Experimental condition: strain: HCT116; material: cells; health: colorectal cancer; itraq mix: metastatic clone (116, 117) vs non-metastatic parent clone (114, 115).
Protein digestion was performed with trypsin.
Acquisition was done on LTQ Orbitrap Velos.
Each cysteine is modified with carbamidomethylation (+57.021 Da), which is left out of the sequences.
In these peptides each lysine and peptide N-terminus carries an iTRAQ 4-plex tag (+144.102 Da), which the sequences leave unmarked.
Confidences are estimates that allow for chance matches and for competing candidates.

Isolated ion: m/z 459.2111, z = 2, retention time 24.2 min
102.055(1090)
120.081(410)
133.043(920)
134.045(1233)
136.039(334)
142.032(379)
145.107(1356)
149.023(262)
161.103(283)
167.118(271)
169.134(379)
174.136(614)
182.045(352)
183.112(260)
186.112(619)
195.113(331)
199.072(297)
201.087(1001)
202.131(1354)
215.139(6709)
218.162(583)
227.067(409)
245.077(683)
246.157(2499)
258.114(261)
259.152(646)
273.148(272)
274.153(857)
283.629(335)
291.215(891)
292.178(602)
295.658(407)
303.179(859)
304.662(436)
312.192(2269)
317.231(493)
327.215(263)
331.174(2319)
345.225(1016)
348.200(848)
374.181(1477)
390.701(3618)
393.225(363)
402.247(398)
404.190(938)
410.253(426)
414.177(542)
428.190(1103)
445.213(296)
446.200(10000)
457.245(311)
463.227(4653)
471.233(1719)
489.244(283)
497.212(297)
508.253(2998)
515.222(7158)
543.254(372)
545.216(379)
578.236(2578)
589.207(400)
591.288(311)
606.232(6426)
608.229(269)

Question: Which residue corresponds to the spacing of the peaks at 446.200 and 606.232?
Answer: Here the gap is 160.032, a match for cysteine (C) with carbamidomethylation with its residue mass of 160.031.

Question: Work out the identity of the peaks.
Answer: 215.139 y2; 312.192 y3; 202.131 b1; 331.174 b2; 446.200 b3; 606.232 b4; 428.190 b3-H2O; 174.136 a1; 303.179 a2; 578.236 a4; 102.055 imm(E); 133.043 imm(C(cam))

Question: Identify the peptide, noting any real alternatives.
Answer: GEDCPPV
How sure: strong

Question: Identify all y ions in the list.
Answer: y2 and y3.

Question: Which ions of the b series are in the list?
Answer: b1, b2, b3 and b4.